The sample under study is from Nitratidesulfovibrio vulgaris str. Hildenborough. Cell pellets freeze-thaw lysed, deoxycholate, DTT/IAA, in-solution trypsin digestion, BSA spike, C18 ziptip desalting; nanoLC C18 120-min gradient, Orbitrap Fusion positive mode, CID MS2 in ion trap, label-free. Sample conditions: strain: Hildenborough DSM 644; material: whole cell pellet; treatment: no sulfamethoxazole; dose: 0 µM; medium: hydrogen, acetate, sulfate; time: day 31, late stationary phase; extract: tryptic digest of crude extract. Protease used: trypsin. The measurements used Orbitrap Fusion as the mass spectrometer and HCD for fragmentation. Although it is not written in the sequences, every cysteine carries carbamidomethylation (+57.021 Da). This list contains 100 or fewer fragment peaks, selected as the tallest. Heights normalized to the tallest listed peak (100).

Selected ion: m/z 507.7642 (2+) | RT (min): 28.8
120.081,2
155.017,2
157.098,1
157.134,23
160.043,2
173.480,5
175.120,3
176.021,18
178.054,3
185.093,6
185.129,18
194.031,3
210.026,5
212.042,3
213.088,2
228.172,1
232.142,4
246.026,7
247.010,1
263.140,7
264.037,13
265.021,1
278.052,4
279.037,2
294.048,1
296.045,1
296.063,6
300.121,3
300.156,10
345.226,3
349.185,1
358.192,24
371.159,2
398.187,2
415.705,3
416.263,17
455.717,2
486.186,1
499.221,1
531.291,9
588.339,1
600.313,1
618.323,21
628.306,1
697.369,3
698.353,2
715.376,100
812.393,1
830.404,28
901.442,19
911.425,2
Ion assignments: 157.098 PS-CO internal | 157.134 a2 | 175.120 y1 | 185.093 PS internal | 185.129 b2 | 213.088 DP internal | 232.142 y2 | 300.121 DPS internal | 300.156 b3 | 345.226 y3 | 349.185 y7-H2O++ | 358.192 y7++ | 371.159 ADPS internal | 415.705 y8++ | 416.263 y4 | 531.291 y5 | 600.313 y6-H2O | 618.323 y6 | 697.369 y7-H2O | 698.353 y7-NH3 | 715.376 y7 | 812.393 y8-H2O | 830.404 y8 | 901.442 y9
Top candidate: IADPSDALGR [99%]
Elemental formula: C42H71N13O16; Precursor error: -0.3 ppm; Matched intensity: 76%; Protein match: Aldehyde:ferredoxin oxidoreductase, tungsten-containing (aor, Q72CV4); Protein positions: 383-392; Species: Nitratidesulfovibrio vulgaris; Measured neutral mass: 1013.514 Da